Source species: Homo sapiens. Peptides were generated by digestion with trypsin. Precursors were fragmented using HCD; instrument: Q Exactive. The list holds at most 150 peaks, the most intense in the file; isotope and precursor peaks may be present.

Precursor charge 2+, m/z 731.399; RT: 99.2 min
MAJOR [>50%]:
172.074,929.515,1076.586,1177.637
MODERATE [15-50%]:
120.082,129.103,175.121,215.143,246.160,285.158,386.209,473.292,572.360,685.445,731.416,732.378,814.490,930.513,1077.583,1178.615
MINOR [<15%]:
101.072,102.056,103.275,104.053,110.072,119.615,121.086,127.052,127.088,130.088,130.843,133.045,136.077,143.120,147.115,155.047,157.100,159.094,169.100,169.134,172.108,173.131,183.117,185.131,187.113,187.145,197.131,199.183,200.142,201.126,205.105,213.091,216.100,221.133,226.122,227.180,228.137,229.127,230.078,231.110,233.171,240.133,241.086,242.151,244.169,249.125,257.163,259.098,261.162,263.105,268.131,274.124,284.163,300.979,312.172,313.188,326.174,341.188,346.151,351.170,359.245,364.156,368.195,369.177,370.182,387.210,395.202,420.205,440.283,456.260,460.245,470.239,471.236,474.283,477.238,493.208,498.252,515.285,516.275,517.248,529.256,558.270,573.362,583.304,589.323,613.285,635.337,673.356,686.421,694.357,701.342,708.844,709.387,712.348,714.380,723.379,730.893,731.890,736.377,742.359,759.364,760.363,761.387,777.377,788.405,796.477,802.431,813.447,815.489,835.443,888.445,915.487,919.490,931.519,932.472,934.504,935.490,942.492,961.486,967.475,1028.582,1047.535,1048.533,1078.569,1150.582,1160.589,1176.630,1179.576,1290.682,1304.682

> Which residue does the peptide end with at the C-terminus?
The residue is arginine (R).

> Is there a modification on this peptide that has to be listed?
None to report.

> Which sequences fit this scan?
  GNITFDEIVNIAR: secure, 99%

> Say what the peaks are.
mz,ion
102.056,imm(E)
120.082,imm(F)
121.086,imm(F) 13C
155.047,b2-NH3
172.074,b2
175.121,y1
185.131,internal IA
187.145,internal IT-CO
197.131,internal IT-H2O
200.142,internal NI-CO
215.143,internal IT
221.133,internal TF-CO
228.137,internal NI
246.160,y2
249.125,internal TF
257.163,a3
263.105,internal FD
268.131,b3-NH3
285.158,b3
359.245,y3
364.156,internal TFD
368.195,b4-H2O
369.177,b4-NH3
370.182,b4-NH3 13C
386.209,b4
387.210,b4 13C
456.260,y4-NH3
473.292,y4
477.238,internal ITFD
572.360,y5
573.362,y5 13C
589.323,y10++
685.445,y6
796.477,y7-H2O
814.490,y7
815.489,y7 13C
929.515,y8
930.513,y8 13C
931.519,y8 13C2
1076.586,y9
1077.583,y9 13C
1177.637,y10

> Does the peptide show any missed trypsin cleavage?
It has none.

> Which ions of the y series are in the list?
y1, y2, y3, y4, y5, y6, y7, y8, y9 and y10.

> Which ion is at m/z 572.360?
What appears at m/z 572.360 is y5, namely the last 5 residues (VNIAR), charge 1+.

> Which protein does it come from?
Large ribosomal subunit protein uL11 (RPL12, P30050), residues 102 to 114.